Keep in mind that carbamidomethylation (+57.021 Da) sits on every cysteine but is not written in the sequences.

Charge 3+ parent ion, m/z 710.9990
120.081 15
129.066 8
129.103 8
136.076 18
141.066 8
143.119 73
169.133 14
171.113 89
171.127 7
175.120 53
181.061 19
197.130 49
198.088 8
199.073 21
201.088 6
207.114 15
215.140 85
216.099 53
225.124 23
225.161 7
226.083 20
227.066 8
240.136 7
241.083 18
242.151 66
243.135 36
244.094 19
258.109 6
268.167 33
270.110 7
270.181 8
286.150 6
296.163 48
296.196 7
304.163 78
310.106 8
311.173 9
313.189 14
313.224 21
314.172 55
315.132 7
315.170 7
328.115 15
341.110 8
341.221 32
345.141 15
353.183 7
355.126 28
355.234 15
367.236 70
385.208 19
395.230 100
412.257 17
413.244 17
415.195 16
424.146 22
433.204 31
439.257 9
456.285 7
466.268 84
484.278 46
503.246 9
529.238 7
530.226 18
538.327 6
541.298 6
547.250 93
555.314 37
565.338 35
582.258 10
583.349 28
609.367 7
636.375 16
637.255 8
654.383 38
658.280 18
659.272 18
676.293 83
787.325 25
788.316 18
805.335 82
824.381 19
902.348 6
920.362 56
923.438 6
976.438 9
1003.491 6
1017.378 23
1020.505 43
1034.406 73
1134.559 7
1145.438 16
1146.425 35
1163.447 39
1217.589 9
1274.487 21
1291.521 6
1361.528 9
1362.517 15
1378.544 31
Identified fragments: 143.119 = int. AV-CO; 171.113 = int. AV; 175.120 = y1; 198.088 = int. SQ-H2O; 215.140 = a2; 216.099 = int. SQ; 225.124 = b2-H2O; 226.083 = int. EN-H2O; 242.151 = int. AVA; 243.135 = b2; 244.094 = int. EN; 258.109 = int. QE; 270.181 = int. VAV; 286.150 = y2-H2O; 296.163 = b3-H2O; 304.163 = y2; 314.172 = b3; 315.170 = int. VSQ; 341.221 = int. AVAV; 345.141 = int. SQE; 355.234 = int. LAVA; 395.230 = b4-H2O; 413.244 = b4; 415.195 = y3-H2O; 433.204 = y3; 456.285 = a5; 466.268 = b5-H2O; 484.278 = b5; 529.238 = y4-H2O; 530.226 = y4-NH3; 547.250 = y4; 565.338 = b6-H2O; 583.349 = b6; 636.375 = b7-H2O; 637.255 = y10-H2O^2; 654.383 = b7; 658.280 = y5-H2O; 659.272 = y5-NH3; 676.293 = y5; 787.325 = y6-H2O; 788.316 = y6-NH3; 805.335 = y6; 902.348 = y7-H2O; 920.362 = y7; 1017.378 = y8-NH3; 1034.406 = y8; 1145.438 = y9-H2O; 1146.425 = y9-NH3; 1163.447 = y9; 1274.487 = y10-NH3; 1291.521 = y10; 1361.528 = y11-NH3; 1378.544 = y11
Ranking:
1) ELAVAVAVSQENDEENEER, 99%
Mods: none
Elemental formula: C86H139N25O38
Monoisotopic mass: 2129.9713 Da
Precursor error: +1.8 ppm
Matched intensity: 73%
Bond coverage: 17 of 18
Organism: Homo sapiens
Observed mass: 2129.975 Da
Order not shown by the fragments: E1-L2

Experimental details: The sample was prepared from Homo sapiens. Protease used: trypsin. The method of fragmentation was HCD.